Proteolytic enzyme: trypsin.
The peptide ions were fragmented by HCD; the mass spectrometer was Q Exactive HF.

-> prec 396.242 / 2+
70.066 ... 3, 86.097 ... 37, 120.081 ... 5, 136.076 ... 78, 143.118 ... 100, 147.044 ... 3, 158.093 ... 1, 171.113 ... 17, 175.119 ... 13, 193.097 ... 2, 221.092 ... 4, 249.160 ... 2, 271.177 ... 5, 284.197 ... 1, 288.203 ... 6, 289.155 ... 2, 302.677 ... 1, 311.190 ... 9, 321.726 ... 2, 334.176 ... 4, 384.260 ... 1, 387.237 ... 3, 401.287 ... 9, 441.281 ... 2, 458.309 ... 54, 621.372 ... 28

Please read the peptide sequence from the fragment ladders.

Given a precursor m/z of 396.242 and a charge of 2+, the neutral mass equals 790.469 Da.

y ladder (C-terminus first), start = water + proton (19.018):
y1 175.119: +156.101 = R
y2 288.203: +113.084 = L/I
y3 401.287: +113.084 = L/I
y4 458.309: +57.022 = G
y5 621.372: +163.063 = Y
Going from the last y ion to the whole peptide (MH+): 170.10 = a gap (could be A + V, or G + L/I, in either order)

The b series is read from the N-terminus and starts from a proton (1.007):
b2 171.113: +170.106 = a gap (could be A + V, or G + L/I, in either order)
b3 334.176: +163.063 = Y

Reading, N- to C-terminus: {170.106}YGLLR (unresolved stretches are given as masses). Mass does not tell L from I, so L stands for either.

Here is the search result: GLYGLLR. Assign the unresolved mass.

170.106 = GL (calculated 170.106)
Its calculated mass is 790.470 Da, and the precursor gives 790.469.

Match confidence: firm, 99%
Fragment annotation: y1 = 175.119; y2 = 288.203; y3 = 401.287; y4 = 458.309; y5 = 621.372; y5^2+ = 311.190; b2 = 171.113; b3 = 334.176; y1-NH3 = 158.093; y2-NH3 = 271.177; y3-NH3 = 384.260; y4-NH3 = 441.281; y5-NH3^2+ = 302.677; a2 = 143.118; parent-H2O^2+ = 387.237; int YG-CO = 193.097; int YG = 221.092; int GLL = 284.197; imm L/I = 86.097; imm Y = 136.076